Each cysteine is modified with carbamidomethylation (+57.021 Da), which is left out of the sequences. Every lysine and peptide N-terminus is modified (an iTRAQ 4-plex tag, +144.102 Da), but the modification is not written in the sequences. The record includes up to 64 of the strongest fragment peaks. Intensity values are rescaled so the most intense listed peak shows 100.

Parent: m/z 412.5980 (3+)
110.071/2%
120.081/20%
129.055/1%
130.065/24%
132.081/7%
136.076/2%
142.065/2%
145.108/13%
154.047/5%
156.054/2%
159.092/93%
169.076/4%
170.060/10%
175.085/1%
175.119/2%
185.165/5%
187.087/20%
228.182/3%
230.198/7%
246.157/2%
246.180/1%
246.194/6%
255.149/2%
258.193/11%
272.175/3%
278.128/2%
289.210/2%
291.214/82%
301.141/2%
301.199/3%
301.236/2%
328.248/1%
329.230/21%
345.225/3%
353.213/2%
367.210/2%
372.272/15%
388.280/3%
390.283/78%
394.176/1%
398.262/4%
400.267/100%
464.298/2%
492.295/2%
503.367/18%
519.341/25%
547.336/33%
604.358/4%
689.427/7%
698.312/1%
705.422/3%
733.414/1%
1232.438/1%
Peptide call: LAAFWLVK
Posterior probability: 99%
Precursor mass error: +3.2 ppm; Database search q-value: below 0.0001; Organism: Mus musculus; Precursor neutral mass: 1234.772 Da; Order not fixed by the main ion series: none
Marked peaks:
400.267,b3
159.092,imm W
291.214,y1
390.283,y2
547.336,b4
519.341,a4
329.230,b2
120.081,imm F
503.367,y3
372.272,a3
145.108,cleaved tag
258.193,b1
230.198,a1
705.422,a5
345.225,y4^2
301.236,a2
733.414,b5

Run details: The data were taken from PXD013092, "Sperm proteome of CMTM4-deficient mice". Organism of origin: Mus musculus. Protein cleavage by trypsin. Spectra were acquired on Q Exactive.